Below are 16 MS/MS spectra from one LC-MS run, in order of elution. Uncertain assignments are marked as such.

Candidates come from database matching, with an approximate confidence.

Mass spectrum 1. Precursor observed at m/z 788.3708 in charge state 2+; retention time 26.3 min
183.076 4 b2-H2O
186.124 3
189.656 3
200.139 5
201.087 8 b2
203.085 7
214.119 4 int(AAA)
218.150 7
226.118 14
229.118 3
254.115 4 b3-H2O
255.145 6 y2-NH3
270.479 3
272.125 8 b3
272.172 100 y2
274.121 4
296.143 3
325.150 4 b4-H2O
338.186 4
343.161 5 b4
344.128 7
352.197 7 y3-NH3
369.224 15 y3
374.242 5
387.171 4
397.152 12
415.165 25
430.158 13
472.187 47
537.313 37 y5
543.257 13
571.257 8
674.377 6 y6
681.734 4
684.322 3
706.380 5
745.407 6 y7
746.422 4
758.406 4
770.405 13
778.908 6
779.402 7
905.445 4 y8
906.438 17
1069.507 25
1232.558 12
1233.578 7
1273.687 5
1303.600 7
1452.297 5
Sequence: EAAAYYC[Carbamidomethyl]AHPAPPR via the M+2 peak
ID confidence: confident, 99%
Alternatives: n/a
PTMs: carbamidomethylation on C7 | Bond coverage: 9 of 13 | Protein: Uncharacterized protein (LMXM_24_1990, E9AX45) | Taxon: Leishmania mexicana | Order taken from the database: E1-A2, P10-A11, P13-R14

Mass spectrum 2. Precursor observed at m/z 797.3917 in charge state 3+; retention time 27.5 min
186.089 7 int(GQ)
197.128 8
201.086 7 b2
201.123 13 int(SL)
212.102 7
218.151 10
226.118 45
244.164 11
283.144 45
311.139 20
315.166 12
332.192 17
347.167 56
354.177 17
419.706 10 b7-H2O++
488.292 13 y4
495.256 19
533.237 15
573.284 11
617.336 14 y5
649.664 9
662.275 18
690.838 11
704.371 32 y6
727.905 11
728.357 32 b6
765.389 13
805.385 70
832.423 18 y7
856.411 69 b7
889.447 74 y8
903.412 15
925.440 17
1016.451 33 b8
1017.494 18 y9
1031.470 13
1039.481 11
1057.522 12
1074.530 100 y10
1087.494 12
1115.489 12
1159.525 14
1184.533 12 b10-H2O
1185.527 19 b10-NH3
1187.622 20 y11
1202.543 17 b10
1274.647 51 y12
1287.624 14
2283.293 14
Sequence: AEERELQC[Carbamidomethyl]VSLGQGQSENAKR via the M+1 peak
ID confidence: confident, 99%
Alternatives: n/a
PTMs: carbamidomethylation on C8 | Bond coverage: 13 of 20 | Protein: Dynein heavy chain (LMXM_28_2880, E9B0B0) | Taxon: Leishmania mexicana | Order taken from the database: A1-E2, E3-L6, N18-R21

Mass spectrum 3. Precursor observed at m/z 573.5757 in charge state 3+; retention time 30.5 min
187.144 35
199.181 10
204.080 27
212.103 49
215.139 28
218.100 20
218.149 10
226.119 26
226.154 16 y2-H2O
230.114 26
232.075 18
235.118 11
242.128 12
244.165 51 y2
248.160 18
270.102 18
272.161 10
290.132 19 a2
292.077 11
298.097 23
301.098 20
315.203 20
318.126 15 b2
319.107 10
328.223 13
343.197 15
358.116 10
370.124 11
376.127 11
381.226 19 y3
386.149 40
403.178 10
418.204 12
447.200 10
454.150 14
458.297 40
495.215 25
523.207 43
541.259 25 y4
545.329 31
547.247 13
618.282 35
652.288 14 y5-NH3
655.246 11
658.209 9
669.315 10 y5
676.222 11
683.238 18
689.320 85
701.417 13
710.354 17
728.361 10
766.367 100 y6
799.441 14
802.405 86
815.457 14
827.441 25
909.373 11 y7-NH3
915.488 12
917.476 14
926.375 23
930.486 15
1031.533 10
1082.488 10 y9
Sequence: WMC[Carbamidomethyl]ASGVC[Carbamidomethyl]PQC[Carbamidomethyl]HPK via the M+1 peak
ID confidence: confident, 99%
Alternatives: n/a
PTMs: carbamidomethylation on C3, carbamidomethylation on C8 and carbamidomethylation on C11 | Bond coverage: 7 of 13 | Protein: Uncharacterized protein (LMXM_09_0540, E9AMQ5) | Taxon: Leishmania mexicana | Order taken from the database: W1-M2, C3-S5, G6-C8, P13-K14

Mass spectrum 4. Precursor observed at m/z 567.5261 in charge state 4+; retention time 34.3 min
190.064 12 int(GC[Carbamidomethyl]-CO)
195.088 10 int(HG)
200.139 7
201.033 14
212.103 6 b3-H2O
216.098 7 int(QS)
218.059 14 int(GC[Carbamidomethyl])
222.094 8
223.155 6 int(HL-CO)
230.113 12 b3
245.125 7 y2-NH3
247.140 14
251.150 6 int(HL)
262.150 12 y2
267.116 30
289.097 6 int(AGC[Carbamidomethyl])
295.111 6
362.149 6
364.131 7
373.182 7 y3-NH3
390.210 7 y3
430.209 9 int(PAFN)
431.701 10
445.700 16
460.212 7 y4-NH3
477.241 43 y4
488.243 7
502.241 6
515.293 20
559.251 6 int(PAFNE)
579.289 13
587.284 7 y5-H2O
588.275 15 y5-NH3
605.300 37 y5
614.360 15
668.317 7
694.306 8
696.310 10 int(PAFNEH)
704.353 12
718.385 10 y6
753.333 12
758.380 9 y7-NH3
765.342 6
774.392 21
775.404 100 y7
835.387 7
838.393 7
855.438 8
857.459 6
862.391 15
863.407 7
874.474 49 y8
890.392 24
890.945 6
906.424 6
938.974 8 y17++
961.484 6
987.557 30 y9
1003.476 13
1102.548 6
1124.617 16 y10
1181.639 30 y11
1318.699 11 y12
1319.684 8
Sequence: TAGC[Carbamidomethyl]PAFNEHGHLVGLQSQSR via the M+1 peak
ID confidence: confident, 98%
Alternatives: n/a
PTMs: carbamidomethylation on C4 | Bond coverage: 13 of 20 | Protein: Uncharacterized protein (LMXM_36_1380, E9ASQ7) | Taxon: Leishmania mexicana | Order taken from the database: T1-G3, P5-E9, S20-R21

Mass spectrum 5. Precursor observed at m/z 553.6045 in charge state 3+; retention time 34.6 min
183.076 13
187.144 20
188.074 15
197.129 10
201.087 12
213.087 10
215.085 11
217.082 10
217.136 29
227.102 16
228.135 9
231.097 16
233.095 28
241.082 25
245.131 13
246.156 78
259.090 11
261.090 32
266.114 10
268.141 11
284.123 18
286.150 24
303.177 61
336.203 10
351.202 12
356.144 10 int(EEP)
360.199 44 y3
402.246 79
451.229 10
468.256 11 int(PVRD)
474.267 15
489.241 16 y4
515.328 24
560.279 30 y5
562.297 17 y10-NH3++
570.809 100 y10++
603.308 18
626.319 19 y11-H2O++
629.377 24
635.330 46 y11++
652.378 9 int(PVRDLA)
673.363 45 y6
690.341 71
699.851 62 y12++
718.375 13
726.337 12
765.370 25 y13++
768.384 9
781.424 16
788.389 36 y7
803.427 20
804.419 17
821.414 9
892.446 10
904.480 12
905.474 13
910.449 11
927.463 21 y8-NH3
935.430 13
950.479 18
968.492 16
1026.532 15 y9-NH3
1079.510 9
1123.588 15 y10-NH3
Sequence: GAMEEPVRDLAEQGR via the M+1 peak
ID confidence: confident, 99%
Alternatives: n/a
PTMs: none | Bond coverage: 9 of 14 | Protein: STOP axonemal protein (LMXM_24_1980, E9AX44) | Taxon: Leishmania mexicana | Order taken from the database: G1-A2, P6-R8, Q13-R15

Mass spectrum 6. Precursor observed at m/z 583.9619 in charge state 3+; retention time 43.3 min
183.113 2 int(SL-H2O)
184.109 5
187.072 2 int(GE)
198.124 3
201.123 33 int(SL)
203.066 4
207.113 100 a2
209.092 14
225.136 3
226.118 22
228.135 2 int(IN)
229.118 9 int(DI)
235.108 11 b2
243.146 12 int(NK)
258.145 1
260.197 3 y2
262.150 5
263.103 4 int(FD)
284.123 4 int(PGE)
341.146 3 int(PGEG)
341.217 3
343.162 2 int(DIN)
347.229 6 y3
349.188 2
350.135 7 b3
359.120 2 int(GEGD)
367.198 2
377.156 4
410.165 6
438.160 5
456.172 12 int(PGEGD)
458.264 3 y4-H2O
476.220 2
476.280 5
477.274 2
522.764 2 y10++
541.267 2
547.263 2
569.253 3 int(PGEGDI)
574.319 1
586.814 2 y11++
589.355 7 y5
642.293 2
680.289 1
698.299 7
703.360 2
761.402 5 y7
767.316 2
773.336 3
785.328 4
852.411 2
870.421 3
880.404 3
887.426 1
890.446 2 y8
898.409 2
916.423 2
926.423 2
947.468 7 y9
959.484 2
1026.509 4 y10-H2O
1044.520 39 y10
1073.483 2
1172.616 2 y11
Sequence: SFDINKPGEGDIESLK via the M+1 peak
ID confidence: confident, 98%
Alternatives: n/a
PTMs: none | Bond coverage: 10 of 15 | Protein: protein-synthesizing GTPase (LMXM_09_1070, E9AMV9) | Taxon: Leishmania mexicana | Order taken from the database: S1-F2, I4-N5, G10-D11, I12-E13, L15-K16

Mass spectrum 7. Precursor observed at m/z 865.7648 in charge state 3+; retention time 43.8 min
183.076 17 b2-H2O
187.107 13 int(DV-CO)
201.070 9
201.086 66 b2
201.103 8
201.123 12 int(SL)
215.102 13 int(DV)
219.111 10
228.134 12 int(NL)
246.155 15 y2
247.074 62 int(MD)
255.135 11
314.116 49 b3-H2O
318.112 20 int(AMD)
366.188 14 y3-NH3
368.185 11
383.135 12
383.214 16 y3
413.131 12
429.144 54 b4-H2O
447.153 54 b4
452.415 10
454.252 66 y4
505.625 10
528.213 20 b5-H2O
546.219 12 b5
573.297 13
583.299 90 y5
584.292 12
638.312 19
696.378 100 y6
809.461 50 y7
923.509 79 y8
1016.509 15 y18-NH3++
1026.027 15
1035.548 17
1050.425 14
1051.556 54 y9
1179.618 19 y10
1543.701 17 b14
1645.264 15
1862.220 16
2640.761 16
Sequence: EAMDVVADRNNSLQQNLIEAHAR via the M+1 peak
ID confidence: fairly confident, 95%
Alternatives: n/a
PTMs: none | Bond coverage: 12 of 22 | Protein: T-lymphocyte triggering factor (LMXM_36_1910, E9ASW4) | Taxon: Leishmania mexicana | Order taken from the database: E1-A2, M3-D4, V6-L13, A22-R23

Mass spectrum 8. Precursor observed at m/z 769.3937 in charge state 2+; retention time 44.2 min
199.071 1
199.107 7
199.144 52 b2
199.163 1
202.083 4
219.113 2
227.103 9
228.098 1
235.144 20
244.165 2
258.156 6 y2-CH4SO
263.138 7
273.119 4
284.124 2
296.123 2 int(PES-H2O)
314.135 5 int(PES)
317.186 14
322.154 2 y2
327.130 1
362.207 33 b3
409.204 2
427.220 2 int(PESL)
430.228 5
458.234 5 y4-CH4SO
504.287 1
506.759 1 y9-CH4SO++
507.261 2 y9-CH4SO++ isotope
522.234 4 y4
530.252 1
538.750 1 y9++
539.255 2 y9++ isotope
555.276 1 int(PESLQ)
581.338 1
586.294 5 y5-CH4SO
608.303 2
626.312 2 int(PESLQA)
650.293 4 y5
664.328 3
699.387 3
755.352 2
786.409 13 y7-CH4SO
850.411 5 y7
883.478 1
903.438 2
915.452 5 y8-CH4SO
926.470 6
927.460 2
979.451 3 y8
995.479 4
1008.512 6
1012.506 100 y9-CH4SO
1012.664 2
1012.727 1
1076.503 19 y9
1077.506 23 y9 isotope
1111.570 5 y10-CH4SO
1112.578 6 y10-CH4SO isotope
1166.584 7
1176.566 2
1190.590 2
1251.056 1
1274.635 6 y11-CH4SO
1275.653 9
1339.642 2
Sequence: VVYVPESLQAEM[Oxidation]R via the M+1 peak
ID confidence: confident, 99%
Alternatives: n/a
PTMs: oxidation on M12 | Bond coverage: 8 of 12 | Protein: Adenylate kinase (LMXM_23_1690, E9AWG6) | Taxon: Leishmania mexicana | Order taken from the database: S7-L8, A10-E11, M12-R13

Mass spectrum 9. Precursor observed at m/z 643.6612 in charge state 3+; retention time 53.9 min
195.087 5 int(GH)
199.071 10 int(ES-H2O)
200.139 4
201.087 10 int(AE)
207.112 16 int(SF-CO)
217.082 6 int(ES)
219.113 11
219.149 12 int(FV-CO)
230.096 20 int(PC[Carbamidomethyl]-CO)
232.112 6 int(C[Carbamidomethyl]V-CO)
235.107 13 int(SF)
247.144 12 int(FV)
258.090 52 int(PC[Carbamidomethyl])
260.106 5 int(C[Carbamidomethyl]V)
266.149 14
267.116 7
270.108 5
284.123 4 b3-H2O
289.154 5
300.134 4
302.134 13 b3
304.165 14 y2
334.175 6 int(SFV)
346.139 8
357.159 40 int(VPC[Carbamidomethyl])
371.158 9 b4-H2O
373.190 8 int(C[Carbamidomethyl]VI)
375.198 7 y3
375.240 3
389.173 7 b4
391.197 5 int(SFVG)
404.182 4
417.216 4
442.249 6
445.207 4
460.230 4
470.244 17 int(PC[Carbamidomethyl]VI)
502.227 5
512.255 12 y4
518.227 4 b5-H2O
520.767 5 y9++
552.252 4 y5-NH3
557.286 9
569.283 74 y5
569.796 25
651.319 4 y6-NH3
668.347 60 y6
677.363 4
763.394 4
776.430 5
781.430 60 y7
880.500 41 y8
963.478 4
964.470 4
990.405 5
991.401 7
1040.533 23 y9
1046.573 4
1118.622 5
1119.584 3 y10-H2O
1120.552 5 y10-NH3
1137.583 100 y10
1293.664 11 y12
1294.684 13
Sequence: TAESFVGVPC[Carbamidomethyl]VIVGHAER via the M+1 peak
ID confidence: confident, 99%
Alternatives: n/a
PTMs: carbamidomethylation on C10 | Bond coverage: 12 of 17 | Protein: Uncharacterized protein (LMXM_36_5100, E9ATU4) | Taxon: Leishmania mexicana | Order taken from the database: T1-E3, F5-V6, G7-V8, E17-R18

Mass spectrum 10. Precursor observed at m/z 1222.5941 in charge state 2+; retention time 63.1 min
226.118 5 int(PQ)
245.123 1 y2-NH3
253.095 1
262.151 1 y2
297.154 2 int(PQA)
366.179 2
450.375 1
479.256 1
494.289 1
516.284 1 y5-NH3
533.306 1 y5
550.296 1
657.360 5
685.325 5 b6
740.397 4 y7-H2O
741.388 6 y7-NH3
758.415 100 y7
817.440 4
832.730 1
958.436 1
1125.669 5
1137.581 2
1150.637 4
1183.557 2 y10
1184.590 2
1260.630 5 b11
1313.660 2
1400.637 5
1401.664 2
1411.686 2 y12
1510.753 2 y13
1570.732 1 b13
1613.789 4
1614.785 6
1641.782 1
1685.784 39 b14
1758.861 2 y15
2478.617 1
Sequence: VGEQRDTFVVEYFDPQASLSR via the M+1 peak
ID confidence: fairly confident, 90%
Alternatives: n/a
PTMs: none | Bond coverage: 8 of 20 | Protein: Nucleoside diphosphate kinase (LMXM_34_3870, E9B6R5) | Taxon: Leishmania mexicana | Order taken from the database: V1-D6, T7-F8, V10-E11, Y12-F13, P15-Q16, A17-L19, S20-R21

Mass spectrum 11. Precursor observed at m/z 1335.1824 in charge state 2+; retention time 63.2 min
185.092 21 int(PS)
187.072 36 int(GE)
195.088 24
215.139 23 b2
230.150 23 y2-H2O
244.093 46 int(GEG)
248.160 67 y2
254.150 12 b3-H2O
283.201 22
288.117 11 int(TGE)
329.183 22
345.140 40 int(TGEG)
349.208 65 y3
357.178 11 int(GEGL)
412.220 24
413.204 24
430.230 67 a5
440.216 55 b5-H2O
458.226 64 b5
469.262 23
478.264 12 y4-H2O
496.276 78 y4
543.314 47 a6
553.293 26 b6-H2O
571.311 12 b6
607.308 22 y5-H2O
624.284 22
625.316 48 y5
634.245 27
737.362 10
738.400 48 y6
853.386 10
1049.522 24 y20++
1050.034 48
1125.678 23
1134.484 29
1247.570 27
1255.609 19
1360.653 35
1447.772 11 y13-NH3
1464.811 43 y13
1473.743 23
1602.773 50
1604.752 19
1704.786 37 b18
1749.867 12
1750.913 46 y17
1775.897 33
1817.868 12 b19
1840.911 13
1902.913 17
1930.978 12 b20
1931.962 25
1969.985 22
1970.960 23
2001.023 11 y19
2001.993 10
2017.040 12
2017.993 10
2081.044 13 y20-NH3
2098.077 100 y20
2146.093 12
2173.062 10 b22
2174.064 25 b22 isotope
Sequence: ITGEGLPSYGGGDATRGDLIIEFTTK via the M+1 peak
ID confidence: confident, 98%
Alternatives: n/a
PTMs: none | Bond coverage: 13 of 25 | Protein: Heat shock protein-like protein (LMXM_31_1940, E9B2X2) | Taxon: Leishmania mexicana | Order taken from the database: I1-T2, G3-G5, S8-Y9, G10-D13, A14-D18, T25-K26

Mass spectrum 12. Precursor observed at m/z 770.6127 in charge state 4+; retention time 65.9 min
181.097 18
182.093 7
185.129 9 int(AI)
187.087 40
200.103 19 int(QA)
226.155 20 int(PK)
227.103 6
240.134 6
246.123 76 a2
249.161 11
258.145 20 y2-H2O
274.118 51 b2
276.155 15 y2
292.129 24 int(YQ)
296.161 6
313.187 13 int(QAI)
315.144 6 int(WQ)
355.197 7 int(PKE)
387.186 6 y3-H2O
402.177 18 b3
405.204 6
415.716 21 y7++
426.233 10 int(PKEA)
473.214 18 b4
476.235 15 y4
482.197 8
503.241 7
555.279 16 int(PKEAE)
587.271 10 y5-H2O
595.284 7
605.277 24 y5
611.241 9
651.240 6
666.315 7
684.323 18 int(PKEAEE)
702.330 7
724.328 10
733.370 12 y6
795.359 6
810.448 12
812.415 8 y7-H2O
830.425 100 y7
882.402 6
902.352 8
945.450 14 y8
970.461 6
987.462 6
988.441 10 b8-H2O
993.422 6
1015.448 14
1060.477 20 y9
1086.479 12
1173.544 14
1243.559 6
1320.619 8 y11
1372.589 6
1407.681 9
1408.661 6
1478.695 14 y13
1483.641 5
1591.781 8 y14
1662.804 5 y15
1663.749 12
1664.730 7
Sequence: SWQAIYQEGTDHAIASFLDDPKEAEEK via the M+1 peak
ID confidence: fairly confident, 90%
Alternatives: SWQAIYQ[Deamidated]EGTDHAIASFLDDPKEAEEK (doubtful, 5%)
Deamidation and a 13C precursor both add about 1 Da.
PTMs: none | Bond coverage: 14 of 26 | Protein: DM10 domain-containing protein (LMXM_27_0870, E9AYY9) | Taxon: Leishmania mexicana | Order taken from the database: S1-W2, I5-H12, A15-S16, F17-L18, A24-E25, E26-K27

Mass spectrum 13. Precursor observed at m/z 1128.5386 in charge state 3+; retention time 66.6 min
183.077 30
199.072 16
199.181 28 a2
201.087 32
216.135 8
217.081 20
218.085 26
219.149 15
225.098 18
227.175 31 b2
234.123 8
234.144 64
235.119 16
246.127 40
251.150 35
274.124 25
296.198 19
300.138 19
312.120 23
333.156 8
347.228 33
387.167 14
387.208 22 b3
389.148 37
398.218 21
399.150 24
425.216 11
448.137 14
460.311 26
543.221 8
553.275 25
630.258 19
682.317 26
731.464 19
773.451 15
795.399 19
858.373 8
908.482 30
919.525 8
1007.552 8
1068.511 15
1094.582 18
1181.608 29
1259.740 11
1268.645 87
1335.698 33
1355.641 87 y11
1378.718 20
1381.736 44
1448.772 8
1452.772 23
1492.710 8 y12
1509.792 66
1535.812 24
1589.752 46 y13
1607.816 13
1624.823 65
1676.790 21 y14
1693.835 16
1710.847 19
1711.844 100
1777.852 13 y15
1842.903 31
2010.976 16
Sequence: LLC[Carbamidomethyl]LDATMENTQLTTSPHPSAC[Carbamidomethyl]ELFYVNR via the M+2 peak
ID confidence: fairly confident, 85%
Alternatives: other (doubtful, 15%)
PTMs: carbamidomethylation on C3 and carbamidomethylation on C22 | Bond coverage: 7 of 28 | Protein: RNA cytidine acetyltransferase (LMXM_17_1250, E9AR97) | Taxon: Leishmania mexicana | Order taken from the database: L4-T14, P19-R29

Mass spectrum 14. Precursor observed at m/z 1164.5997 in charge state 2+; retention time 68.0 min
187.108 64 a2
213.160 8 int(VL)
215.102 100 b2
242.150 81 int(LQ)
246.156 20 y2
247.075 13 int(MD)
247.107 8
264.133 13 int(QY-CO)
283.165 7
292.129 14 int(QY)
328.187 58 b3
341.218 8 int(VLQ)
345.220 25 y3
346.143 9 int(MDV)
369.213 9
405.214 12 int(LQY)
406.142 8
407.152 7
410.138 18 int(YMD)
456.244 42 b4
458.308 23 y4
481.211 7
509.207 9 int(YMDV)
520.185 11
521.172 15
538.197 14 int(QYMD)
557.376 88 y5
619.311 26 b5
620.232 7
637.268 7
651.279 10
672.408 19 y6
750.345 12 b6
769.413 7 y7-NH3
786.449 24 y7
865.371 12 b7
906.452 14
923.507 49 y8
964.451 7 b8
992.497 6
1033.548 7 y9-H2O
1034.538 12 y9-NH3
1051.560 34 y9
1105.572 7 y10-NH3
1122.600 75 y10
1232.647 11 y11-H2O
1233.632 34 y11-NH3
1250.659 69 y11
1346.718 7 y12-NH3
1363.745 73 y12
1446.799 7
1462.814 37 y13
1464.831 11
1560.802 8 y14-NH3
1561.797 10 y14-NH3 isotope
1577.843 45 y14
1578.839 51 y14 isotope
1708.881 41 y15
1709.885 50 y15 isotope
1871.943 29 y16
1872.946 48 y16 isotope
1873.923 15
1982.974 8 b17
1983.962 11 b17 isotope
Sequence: DVLQYMDVIQAQHNDVLVAR via the M+1 peak
ID confidence: confident, 99%
Alternatives: n/a
PTMs: none | Bond coverage: 17 of 19 | Protein: Cilia- and flagella-associated protein 53 (LMXM_23_1450, E9AWH7) | Taxon: Leishmania mexicana | Order taken from the database: D1-V2, A19-R20

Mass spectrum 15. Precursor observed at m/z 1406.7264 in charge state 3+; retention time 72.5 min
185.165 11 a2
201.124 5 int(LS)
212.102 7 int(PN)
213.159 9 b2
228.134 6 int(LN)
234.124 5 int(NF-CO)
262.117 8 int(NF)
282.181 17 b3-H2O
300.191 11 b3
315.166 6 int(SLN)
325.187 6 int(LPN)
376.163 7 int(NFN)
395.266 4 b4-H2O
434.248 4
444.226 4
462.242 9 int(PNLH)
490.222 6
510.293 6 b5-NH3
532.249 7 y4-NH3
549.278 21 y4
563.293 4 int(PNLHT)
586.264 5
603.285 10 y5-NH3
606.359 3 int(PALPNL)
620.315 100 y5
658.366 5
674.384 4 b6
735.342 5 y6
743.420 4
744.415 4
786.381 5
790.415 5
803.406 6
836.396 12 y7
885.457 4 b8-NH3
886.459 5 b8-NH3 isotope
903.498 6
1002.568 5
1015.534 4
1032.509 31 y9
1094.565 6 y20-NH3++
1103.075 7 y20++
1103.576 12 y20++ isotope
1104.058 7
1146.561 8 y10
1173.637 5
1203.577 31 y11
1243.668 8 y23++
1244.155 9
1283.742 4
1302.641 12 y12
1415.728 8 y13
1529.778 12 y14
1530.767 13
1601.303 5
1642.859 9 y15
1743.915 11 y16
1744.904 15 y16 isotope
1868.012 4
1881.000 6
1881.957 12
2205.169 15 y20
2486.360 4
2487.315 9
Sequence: VLSLNFNNITSFESYPALPNLHTLNLVGNPVTDAPNYR via the M+3 peak
ID confidence: leaning, 65%
Alternatives: VLSLNFNNITSFESYPALPN[Deamidated]LHTLNLVGNPVTDAPNYR via the M+2 peak (doubtful, 15%); other (doubtful, 20%)
Deamidation and a 13C precursor both add about 1 Da.

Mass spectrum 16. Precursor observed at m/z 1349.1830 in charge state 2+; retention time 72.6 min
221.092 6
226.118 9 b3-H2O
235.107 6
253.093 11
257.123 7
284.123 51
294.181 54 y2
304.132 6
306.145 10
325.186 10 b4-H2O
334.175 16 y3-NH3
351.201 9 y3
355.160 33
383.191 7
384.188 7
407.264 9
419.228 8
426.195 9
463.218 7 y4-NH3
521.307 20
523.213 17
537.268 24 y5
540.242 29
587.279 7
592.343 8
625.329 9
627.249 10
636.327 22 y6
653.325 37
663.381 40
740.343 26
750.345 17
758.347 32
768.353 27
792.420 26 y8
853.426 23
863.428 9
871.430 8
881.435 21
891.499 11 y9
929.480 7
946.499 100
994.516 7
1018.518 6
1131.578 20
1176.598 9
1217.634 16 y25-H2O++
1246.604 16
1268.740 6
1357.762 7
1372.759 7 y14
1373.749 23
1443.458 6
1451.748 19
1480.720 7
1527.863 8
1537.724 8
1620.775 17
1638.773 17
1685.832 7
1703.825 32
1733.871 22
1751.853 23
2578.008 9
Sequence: GVSVSGGTVSFEDTPVADVVGVVGEGFK via the M+2 peak
ID confidence: fairly confident, 90%
Alternatives: n/a
PTMs: none | Bond coverage: 7 of 27 | Protein: Acyl-CoA dehydrogenase, mitochondrial,putative (LMXM_07_0460, E9AL57) | Taxon: Leishmania mexicana | Order taken from the database: G1-T14, P15-V19, G21-V22, G24-E25, F27-K28

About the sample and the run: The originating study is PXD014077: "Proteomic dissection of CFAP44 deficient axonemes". Species: Leishmania mexicana MHOM/GT/2001/U1103. The sample: strain: MHOM/GT/2001/U1103 Cas9 T7; material: flagellar skeletons (axonemes) of promastigotes; genotype: parental (Cas9 T7); extract: detergent- and salt-insoluble flagellar skeleton fraction. Digestion of the proteins employed trypsin. These are HCD spectra acquired on Q Exactive.